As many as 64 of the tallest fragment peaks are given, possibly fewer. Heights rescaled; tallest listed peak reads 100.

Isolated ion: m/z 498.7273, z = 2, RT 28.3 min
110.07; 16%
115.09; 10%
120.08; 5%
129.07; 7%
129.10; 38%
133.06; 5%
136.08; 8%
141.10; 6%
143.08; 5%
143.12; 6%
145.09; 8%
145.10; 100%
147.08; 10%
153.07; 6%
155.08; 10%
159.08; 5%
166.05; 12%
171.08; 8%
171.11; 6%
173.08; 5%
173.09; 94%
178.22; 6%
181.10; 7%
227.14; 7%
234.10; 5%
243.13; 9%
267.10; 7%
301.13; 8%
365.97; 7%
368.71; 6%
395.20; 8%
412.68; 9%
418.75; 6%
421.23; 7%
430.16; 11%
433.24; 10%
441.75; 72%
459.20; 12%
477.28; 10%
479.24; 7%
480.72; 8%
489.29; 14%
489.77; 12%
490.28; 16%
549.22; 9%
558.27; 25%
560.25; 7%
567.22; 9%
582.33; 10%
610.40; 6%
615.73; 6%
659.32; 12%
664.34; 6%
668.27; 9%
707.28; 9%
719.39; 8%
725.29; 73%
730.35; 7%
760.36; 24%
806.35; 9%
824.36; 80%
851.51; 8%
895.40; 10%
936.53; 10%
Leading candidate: TAVGTHYTM[+15.9949]
Probability: 0.99
Modified residues: oxidation on M9
Error: +1.8 ppm
Backbone bonds with an ion: 8 of 8
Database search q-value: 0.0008
Organism: Homo sapiens
Residues the ladder does not order: none
Peak labels: 110.07 -> immonium H | 136.08 -> immonium Y | 143.12 -> int(AV-CO) | 145.10 -> a_2 | 155.08 -> b_2-H2O | 159.08 -> int(GT) | 166.05 -> y_1 | 171.11 -> int(AV) | 173.09 -> b_2 | 267.10 -> y_2 | 301.13 -> int(HY) | 395.20 -> int(VGTH) | 412.68 -> y_7^2 | 430.16 -> y_3 | 459.20 -> int(GTHY) | 549.22 -> y_4-H2O | 567.22 -> y_4 | 668.27 -> y_5 | 707.28 -> y_6-H2O | 725.29 -> y_6 | 730.35 -> b_7 | 760.36 -> y_7-CH4SO | 806.35 -> y_7-H2O | 824.36 -> y_7 | 895.40 -> y_8

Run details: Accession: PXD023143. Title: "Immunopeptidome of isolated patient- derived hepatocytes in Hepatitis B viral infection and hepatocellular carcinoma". Sample species: Homo sapiens. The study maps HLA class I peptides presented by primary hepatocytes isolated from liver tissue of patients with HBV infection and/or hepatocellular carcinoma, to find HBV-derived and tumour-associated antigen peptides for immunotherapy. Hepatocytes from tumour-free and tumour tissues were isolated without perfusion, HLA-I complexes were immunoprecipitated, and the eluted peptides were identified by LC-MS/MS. Take into account that no protease digestion was applied to these peptides. Spectra were acquired by HCD fragmentation; the instrument was Orbitrap Fusion Lumos.